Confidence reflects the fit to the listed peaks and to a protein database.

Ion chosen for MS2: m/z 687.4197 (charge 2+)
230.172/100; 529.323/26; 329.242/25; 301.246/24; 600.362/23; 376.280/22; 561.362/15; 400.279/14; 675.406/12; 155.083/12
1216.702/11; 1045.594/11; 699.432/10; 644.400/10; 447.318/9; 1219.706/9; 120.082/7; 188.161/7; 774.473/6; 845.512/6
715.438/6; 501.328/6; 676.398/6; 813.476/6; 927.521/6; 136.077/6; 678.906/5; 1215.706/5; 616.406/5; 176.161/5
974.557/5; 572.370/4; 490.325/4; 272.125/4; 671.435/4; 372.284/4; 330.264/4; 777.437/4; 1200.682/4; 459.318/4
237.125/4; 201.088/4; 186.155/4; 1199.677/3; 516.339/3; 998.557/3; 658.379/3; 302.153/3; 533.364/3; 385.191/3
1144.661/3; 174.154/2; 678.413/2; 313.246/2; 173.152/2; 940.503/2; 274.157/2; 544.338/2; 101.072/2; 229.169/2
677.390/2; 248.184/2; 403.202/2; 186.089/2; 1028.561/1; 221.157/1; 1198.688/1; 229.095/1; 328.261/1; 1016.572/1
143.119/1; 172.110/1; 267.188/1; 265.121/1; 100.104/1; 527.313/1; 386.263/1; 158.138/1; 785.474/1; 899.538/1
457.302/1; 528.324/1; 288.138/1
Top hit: [TMT6plex]-VAEAVNNAK[TMT6plex] [secure, 99%]
Mods: a TMT 6/10/11-plex tag on the N-terminus and a TMT 6/10/11-plex tag on K9; Monoisotopic mass: 1372.8080 Da; Precursor error: +12.2 ppm; Explained intensity: 68%; Bond coverage: 8 of 8; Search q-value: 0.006; Observed mass: 1372.825 Da; Cleavage: one end was not made by the enzyme; Stretches of unproven order: none
Identified fragments: 186.089 -> internal NA; 201.088 -> internal AE; 229.095 -> internal NN; 230.172 -> intact tag; 272.125 -> internal AEA; 301.246 -> a1; 329.242 -> b1; 372.284 -> a2; 376.280 -> y1; 400.279 -> b2; 447.318 -> y2; 501.328 -> a3; 529.323 -> b3; 544.338 -> y3-NH3; 561.362 -> y3; 572.370 -> a4; 600.362 -> b4; 658.379 -> y4-NH3; 671.435 -> a5; 675.406 -> y4; 678.413 -> precursor-H2O^2+; 678.906 -> precursor-NH3^2+; 699.432 -> b5; 774.473 -> y5; 785.474 -> a6; 813.476 -> b6; 845.512 -> y6; 927.521 -> b7; 974.557 -> y7; 998.557 -> b8; 1028.561 -> y8-NH3; 1045.594 -> y8

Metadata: Proteins were digested with trypsin. Fragmentation by HCD.